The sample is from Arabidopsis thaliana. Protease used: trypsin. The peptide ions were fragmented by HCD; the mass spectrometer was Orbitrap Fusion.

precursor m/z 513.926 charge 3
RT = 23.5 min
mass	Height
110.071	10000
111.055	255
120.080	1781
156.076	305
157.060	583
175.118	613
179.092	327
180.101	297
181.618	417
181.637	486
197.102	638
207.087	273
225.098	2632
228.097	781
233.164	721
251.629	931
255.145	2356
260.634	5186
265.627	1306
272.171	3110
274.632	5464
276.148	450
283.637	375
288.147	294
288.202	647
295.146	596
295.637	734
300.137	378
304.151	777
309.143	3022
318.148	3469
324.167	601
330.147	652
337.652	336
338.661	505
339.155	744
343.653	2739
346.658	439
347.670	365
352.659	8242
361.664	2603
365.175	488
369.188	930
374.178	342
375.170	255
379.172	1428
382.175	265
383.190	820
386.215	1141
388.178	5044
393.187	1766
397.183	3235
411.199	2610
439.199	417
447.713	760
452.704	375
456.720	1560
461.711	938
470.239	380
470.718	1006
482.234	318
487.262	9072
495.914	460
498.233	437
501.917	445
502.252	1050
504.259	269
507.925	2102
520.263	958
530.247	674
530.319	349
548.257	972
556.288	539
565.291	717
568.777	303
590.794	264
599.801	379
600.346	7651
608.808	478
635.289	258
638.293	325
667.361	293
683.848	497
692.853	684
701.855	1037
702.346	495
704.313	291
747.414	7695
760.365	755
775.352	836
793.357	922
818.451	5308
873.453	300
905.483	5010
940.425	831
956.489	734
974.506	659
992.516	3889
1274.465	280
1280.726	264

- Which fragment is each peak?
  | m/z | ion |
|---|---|
| 110.071 | imm H |
| 120.080 | imm F |
| 175.118 | y1 |
| 197.102 | a2 |
| 207.087 | b2-H2O |
| 225.098 | b2 |
| 255.145 | y2-NH3 |
| 265.627 | b5-H2O^2 |
| 272.171 | y2 |
| 274.632 | b5^2 |
| 309.143 | b6-H2O^2 |
| 318.148 | b6^2 |
| 324.167 | b3 |
| 352.659 | b7-H2O^2 |
| 361.664 | b7^2 |
| 369.188 | y3-NH3 |
| 386.215 | y3 |
| 388.178 | b8-H2O^2 |
| 393.187 | b4-H2O |
| 397.183 | b8^2 |
| 411.199 | b4 |
| 461.711 | b9-H2O^2 |
| 470.239 | y4-NH3 |
| 470.718 | b9^2 |
| 487.262 | y4 |
| 507.925 | p-H2O^3 |
| 520.263 | a5 |
| 530.247 | b5-H2O |
| 548.257 | b5 |
| 556.288 | y10-H2O^2 |
| 565.291 | y10^2 |
| 568.777 | b11-H2O^2 |
| 599.801 | y11-H2O^2 |
| 600.346 | y5 |
| 608.808 | y11^2 |
| 635.289 | b6 |
| 692.853 | y13-H2O^2 |
| 701.855 | y13^2 |
| 704.313 | b7-H2O |
| 747.414 | y6 |
| 775.352 | b8-H2O |
| 793.357 | b8 |
| 818.451 | y7 |
| 905.483 | y8 |
| 940.425 | b9 |
| 974.506 | y9-H2O |
| 992.516 | y9 |

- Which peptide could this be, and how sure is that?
  HSVSHSSAFITNPR
Probability: 0.99
Not ruled out: none found